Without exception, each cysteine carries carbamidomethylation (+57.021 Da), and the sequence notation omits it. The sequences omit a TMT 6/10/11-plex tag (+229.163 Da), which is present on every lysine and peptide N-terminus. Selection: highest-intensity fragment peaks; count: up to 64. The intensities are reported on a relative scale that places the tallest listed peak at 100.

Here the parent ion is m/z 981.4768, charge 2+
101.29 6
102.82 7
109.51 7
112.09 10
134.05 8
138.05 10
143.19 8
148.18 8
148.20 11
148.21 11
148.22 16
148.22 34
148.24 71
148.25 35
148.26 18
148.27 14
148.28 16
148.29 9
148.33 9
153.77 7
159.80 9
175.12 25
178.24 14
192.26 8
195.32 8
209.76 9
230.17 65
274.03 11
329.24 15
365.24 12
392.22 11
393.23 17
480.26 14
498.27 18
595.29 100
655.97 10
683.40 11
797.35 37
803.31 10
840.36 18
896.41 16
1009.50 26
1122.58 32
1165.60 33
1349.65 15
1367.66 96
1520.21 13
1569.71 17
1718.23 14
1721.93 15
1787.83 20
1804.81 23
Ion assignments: 595.29 b3, 1367.66 y12, 230.17 whole tag, 797.35 b5, 1165.60 y10, 1122.58 b8, 1009.50 b7, 175.12 y1, 1787.83 b14, 840.36 y7, 393.23 b1, 1569.71 y14, 896.41 b6, 1349.65 y12-H2O, 480.26 b2, 365.24 a1, 112.09 R-NH3 immonium
Top candidate: YSN[+0.9840]SDVIIYVGCGER (secure, 99%)
PTMs: deamidation on N3
Formula: C82[13C]4H133N20[15N]O29S
Theoretical neutral mass: 1960.9403 Da
Cleavages seen: 8 of 14
Source protein: V-type proton ATPase catalytic subunit A (ATP6V1A, A0ABI7XGE4)
Observed mass: 1960.939 Da

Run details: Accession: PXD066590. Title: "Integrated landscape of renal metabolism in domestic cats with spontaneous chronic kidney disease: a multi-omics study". Origin (species): Felis catus. Recorded for this sample: material: kidney cortex. Digest: trypsin. Analysis was carried out on Orbitrap Fusion Lumos.